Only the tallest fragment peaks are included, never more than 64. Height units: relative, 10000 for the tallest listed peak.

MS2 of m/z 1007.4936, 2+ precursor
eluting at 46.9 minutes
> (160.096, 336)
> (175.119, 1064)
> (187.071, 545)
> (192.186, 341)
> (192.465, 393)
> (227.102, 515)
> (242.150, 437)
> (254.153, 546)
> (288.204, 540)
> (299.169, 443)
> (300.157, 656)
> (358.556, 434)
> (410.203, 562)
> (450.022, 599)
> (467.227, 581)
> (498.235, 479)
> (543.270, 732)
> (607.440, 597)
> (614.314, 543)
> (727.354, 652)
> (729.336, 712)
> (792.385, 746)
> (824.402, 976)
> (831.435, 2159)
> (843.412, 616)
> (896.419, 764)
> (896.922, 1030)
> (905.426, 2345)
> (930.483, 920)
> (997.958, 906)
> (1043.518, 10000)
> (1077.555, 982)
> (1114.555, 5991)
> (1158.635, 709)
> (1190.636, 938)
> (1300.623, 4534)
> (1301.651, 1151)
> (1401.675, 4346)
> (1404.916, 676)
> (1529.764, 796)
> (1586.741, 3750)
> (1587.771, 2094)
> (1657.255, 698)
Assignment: EGLQGQTWAPDWVEELR
Confidence: probable, 90%
Competing matches: none
Modifications: none
Formula: C90H132N24O29
Calculated mass: 2012.9592 Da
Precursor mass error: +6.7 ppm
Share of listed intensity explained: 63%
Bonds covered: 11 of 16
Source protein: 2-hydroxyacyl-CoA lyase 2 (ILVBL, A1L0T0)
Fragment ions: 175.119 y1 | 187.071 b2 | 242.150 internal LQ | 288.204 y2 | 299.169 internal GLQ | 300.157 b3 | 410.203 b4-H2O | 467.227 b5-H2O | 498.235 internal PDWV | 831.435 y6 | 1043.518 y8 | 1114.555 y9 | 1300.623 y10 | 1401.675 y11 | 1529.764 y12 | 1586.741 y13

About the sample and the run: Sample source (organism): Homo sapiens. Conditions of this sample: run type: fraction series; strain: Hep3B; material: cells; health: hepatocellular carcinoma; method: Q Exactive, data-dependent LC-MS/MS; fraction: fraction 4. MS/MS fragmentation: HCD.